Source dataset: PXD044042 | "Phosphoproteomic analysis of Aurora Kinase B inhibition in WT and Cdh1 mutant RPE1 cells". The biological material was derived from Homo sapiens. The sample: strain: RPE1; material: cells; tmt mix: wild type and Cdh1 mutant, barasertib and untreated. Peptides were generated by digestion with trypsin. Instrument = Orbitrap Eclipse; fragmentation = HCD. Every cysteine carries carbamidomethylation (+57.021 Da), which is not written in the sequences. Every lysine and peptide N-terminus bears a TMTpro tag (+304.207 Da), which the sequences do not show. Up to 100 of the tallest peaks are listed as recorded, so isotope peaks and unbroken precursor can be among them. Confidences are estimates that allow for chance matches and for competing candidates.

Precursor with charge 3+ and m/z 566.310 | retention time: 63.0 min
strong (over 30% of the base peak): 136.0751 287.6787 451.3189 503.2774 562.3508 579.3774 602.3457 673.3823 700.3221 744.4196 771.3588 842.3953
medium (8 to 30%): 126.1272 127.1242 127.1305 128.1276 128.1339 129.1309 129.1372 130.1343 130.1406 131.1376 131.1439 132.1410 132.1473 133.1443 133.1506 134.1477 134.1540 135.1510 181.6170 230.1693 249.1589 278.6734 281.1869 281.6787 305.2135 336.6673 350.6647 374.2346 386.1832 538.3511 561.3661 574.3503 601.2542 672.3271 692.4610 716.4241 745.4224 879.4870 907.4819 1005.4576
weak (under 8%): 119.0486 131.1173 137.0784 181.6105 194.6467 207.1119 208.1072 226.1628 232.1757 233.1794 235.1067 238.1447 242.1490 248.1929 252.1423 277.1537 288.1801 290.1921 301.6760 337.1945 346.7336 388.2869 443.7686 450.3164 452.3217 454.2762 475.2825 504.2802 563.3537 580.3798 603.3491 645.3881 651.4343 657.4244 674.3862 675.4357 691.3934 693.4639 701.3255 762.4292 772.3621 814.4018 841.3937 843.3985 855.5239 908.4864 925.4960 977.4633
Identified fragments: 451.3189 y1, 226.1628 y1++, 579.3774 y2, 290.1921 y2++, 692.4610 y3, 346.7336 y3++, 855.5239 y4, 601.2542 b2, 700.3221 b3, 771.3588 b4, 842.3953 b5, 1005.4576 b6, 561.3661 y2-H2O, 562.3508 y2-NH3, 281.6787 y2-NH3++, 675.4357 y3-NH3, 503.2774 b2-H3PO4, 602.3457 b3-H3PO4, 673.3823 b4-H3PO4, 744.4196 b5-H3PO4, 907.4819 b6-H3PO4, 672.3271 a3, 814.4018 a5, 977.4633 a6, 207.1119 int AY-CO, 235.1067 int AY, 242.1490 int LQ, 249.1589 int YL-CO, 277.1537 int YL, 136.0751 imm(Y), 305.2135 intact tag, 126.1272 reporter, 127.1242 reporter, 127.1305 reporter, 128.1276 reporter, 128.1339 reporter, 129.1309 reporter, 129.1372 reporter, 130.1343 reporter, 130.1406 reporter, 131.1376 reporter, 131.1439 reporter, 132.1410 reporter, 132.1473 reporter, 133.1443 reporter, 133.1506 reporter, 134.1477 reporter, 134.1540 reporter, 135.1510 reporter, 137.0784 imm(Y) M+1, 452.3217 y1 M+1, 504.2802 b2-H3PO4 M+1, 563.3537 y2-NH3 M+1, 580.3798 y2 M+1, 603.3491 b3-H3PO4 M+1, 674.3862 b4-H3PO4 M+1, 693.4639 y3 M+1, 701.3255 b3 M+1, 745.4224 b5-H3PO4 M+1, 772.3621 b4 M+1, 843.3985 b5 M+1, 908.4864 b6-H3PO4 M+1
Candidate peptides:
1) S[+79.9663]EVAAYLQK | 99%
Elemental formula: C61[13C]14H124N13[15N]4O24P
Theoretical neutral mass: 1695.9094 Da
Intensity explained: 81%
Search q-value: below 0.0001
Protein's organism: Homo sapiens
Precursor neutral mass: 1695.908 Da